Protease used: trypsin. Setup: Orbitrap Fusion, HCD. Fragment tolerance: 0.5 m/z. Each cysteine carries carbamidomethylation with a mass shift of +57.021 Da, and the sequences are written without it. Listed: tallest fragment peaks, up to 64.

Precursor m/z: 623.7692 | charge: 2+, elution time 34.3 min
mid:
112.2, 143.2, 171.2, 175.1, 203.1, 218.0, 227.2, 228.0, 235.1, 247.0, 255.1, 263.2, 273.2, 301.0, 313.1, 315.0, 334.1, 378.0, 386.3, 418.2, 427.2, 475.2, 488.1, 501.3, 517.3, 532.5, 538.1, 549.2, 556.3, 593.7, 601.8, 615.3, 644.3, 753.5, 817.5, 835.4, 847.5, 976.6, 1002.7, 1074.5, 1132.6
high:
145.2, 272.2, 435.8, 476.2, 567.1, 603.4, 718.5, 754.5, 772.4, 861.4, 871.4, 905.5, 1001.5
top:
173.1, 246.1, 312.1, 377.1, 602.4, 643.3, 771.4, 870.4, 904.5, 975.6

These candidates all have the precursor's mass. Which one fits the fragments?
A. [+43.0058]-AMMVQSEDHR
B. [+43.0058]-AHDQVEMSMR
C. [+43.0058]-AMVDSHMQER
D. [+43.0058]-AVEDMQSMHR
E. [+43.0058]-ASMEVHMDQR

A

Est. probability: 90%
Fragment ions: 175.1: y1+ | 218.0: a2+ | 246.1: b2+ | 312.1: y2+ | 377.1: b3+ | 378.0: b3+ 13C | 386.3: y6++ | 427.2: y3+ | 435.8: y7++ | 476.2: b4+ | 501.3: y8++ | 556.3: y4+ | 567.1: y9++ | 643.3: y5+ | 644.3: y5+ 13C | 771.4: y6+ | 772.4: y6+ 13C | 870.4: y7+ | 871.4: y7+ 13C | 1001.5: y8+ | 1002.7: y8+ 13C | 1132.6: y9+